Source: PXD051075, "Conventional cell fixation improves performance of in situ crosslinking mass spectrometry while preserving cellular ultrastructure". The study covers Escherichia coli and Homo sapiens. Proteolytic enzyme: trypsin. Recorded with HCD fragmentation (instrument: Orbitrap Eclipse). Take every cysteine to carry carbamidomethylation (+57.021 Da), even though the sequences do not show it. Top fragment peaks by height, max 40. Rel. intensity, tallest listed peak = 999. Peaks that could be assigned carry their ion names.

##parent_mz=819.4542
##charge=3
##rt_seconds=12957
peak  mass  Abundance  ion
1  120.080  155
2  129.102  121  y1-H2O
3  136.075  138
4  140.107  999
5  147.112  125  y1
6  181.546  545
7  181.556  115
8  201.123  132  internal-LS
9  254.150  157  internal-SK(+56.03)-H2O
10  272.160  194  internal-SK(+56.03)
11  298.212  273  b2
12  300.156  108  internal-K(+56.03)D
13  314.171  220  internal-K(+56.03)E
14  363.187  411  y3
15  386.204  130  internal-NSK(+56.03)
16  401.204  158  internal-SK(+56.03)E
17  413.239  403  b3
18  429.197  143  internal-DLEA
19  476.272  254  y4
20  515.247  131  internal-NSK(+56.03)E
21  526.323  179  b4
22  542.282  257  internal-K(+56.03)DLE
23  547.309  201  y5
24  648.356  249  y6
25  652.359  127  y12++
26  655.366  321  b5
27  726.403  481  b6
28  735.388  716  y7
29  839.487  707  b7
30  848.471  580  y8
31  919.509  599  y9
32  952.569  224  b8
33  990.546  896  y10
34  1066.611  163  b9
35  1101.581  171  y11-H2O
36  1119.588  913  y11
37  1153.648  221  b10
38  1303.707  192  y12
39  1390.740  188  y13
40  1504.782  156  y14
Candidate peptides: {"LK(+56.03)DLEALLNSK(+56.03)EAALSTALSEK": "85%"}
Bonds covered: 19 of 21
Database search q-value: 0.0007
Order not shown by the fragments: L1-K2, S20-E21